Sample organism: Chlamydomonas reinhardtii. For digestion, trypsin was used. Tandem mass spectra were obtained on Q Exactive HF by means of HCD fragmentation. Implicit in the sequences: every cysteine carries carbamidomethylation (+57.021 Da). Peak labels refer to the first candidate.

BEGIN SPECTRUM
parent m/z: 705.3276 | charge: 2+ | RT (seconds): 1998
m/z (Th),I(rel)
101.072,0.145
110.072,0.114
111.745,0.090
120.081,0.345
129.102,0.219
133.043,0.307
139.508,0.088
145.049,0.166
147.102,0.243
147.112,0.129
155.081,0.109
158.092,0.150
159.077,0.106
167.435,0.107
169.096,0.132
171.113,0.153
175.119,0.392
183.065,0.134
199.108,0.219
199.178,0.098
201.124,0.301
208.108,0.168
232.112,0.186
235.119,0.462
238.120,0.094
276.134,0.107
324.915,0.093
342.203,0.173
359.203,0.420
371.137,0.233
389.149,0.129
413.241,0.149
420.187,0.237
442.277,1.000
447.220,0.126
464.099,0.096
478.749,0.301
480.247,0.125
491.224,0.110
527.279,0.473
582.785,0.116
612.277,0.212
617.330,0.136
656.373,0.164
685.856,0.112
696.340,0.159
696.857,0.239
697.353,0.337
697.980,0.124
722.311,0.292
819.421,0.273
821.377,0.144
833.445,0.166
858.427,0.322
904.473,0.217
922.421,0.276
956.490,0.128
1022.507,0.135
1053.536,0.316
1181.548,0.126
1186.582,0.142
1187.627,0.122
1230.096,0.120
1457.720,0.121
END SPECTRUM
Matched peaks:
y1: 175.119
y3: 359.203
y6: 722.311
y7: 821.377
y8: 922.421
b3: 389.149
y1-NH3: 158.092
y8-CH4SO: 858.427
b3-H2O: 371.137
a2: 201.124
immonium C(cam): 133.043
Peptide: EVCVTVTM[+15.9949]DPSR, probability 99%
Mods: oxidation on M8
Chemical formula: C56H96N16O22S2
Calculated mass: 1408.6327 Da
Precursor error: +5.7 ppm
Intensity explained: 23%
Bond coverage: 6 of 11
Observed mass: 1408.641 Da
Residues the ladder does not order: E1-C3, T7-D9, P10-S11